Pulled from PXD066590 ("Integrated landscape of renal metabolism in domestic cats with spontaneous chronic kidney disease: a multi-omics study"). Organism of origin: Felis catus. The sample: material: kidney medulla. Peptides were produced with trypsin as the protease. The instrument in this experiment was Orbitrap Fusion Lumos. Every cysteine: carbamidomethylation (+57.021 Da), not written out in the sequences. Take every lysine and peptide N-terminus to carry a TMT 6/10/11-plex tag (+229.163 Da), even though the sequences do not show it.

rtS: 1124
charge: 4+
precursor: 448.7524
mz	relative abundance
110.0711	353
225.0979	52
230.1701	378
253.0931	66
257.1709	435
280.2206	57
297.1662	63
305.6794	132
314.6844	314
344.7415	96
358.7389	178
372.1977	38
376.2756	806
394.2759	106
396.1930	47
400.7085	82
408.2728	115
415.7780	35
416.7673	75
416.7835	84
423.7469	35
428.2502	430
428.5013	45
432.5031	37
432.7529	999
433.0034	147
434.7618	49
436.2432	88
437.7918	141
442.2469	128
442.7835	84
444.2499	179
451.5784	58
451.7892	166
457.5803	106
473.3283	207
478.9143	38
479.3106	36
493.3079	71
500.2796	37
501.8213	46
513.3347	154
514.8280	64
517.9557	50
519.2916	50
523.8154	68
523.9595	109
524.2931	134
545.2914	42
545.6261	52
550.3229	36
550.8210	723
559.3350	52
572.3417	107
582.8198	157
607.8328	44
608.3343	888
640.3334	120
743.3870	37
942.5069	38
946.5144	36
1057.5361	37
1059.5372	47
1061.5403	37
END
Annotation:
m/z 376.2756: y1
m/z 513.3347: y2
m/z 257.1709: y2++
m/z 314.6844: y3++
m/z 743.3870: y4
m/z 372.1977: y4++
m/z 358.7389: b2++
m/z 408.2728: b3++
m/z 451.7892: b4++
m/z 582.8198: b6++
m/z 640.3334: b7++
m/z 305.6794: y3-H2O++
m/z 442.7835: b4-H2O++
m/z 432.7529: precursor-CH4SO++++
m/z 444.2499: precursor-H2O++++
m/z 110.0711: immonium H
m/z 230.1701: tag ion
m/z 433.0034: precursor-CH4SO++++ M+1
Best hit: KEVSM[+15.9949]DDHK
Confidence: confident, 99%
Modifications: oxidation on M5
Formula: C68[13C]12H133N16[15N]3O24S
Error: -0.0 ppm
Explained intensity: 49%
Backbone bonds with an ion: 7 of 8
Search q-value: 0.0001
Source protein: Sodium/potassium-transporting ATPase subunit alpha (ATP1A1, A0ABI8A2Q4)
Residues: 67-75
Protein's organism: Felis catus
Precursor neutral mass: 1790.980 Da